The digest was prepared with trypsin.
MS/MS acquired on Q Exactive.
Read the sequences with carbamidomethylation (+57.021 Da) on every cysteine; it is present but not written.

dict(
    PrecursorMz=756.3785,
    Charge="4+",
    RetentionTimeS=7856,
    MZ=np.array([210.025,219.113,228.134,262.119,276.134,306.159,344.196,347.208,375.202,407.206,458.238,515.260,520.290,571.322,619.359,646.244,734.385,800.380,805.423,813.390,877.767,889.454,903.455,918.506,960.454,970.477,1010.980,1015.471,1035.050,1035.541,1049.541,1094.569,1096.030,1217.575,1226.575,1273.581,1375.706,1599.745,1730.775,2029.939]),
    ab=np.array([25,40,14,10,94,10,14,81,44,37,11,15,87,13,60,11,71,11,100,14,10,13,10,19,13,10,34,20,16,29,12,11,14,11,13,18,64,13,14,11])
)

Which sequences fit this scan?
FAGVPVFNGLTDEYHPTQMLADVLTMR 0.99

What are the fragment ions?
219.11 [b2]; 228.13 [AGV internal]; 262.12 [FN internal]; 276.13 [b3]; 306.16 [y2]; 344.20 [PVF internal]; 347.21 [a4]; 375.20 [b4]; 407.21 [y3]; 458.24 [PVFN internal]; 515.26 [PVFNG internal]; 520.29 [y4]; 571.32 [b6]; 619.36 [y5]; 734.39 [y6]; 805.42 [y7]; 889.45 [b9]; 918.51 [y8]; 960.45 [y16^2]; 1010.98 [y17^2]; 1049.54 [y9]; 1096.03 [y19^2]; 1217.58 [y21-H2O^2]; 1226.58 [y21^2]; 1375.71 [y12]

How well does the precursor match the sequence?
The calculated m/z comes out at 756.3755, for an error of +4.0 ppm.

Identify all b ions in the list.
b2, b3, b4, b6 and b9.